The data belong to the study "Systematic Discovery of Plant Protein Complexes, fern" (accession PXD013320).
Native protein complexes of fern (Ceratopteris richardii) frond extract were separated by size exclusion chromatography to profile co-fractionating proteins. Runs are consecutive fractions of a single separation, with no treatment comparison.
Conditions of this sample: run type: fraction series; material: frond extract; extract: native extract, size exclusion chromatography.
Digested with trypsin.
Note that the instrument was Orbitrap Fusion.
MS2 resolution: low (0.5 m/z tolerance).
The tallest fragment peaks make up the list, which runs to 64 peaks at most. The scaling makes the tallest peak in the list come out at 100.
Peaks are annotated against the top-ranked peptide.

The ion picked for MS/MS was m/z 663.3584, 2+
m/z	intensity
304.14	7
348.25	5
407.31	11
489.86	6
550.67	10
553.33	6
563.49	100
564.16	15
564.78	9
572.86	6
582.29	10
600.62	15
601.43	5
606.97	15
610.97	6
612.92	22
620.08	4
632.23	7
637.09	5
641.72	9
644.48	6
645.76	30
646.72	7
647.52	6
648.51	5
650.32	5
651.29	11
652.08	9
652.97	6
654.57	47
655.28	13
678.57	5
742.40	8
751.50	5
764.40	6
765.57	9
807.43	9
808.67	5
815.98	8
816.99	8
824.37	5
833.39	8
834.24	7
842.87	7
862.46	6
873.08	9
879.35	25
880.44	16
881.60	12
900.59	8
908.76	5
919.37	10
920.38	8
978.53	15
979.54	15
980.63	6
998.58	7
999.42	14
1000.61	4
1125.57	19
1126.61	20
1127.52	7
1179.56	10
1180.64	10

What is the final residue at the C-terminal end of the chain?
Lysine (K).

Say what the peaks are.
348.25 -> b3; 407.31 -> y3; 489.86 -> y8++; 563.49 -> y9++; 612.92 -> y10++; 650.32 -> y5; 654.57 -> p-H2O++; 764.40 -> y6; 862.46 -> y7-NH3; 879.35 -> y7; 880.44 -> y7 isotope; 919.37 -> b8; 978.53 -> y8; 1125.57 -> y9; 1179.56 -> b10; 1180.64 -> b10 isotope

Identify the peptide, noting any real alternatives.
* TVFVDNKDFLK (confidence 0.99)

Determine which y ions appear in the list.
y3, y5, y6, y7, y8, y9 and y10.

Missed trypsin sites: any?
1 skipped, after K7.

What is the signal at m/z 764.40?
m/z 764.40 corresponds to y6, i.e. the last 6 residues (NKDFLK), charge 1+.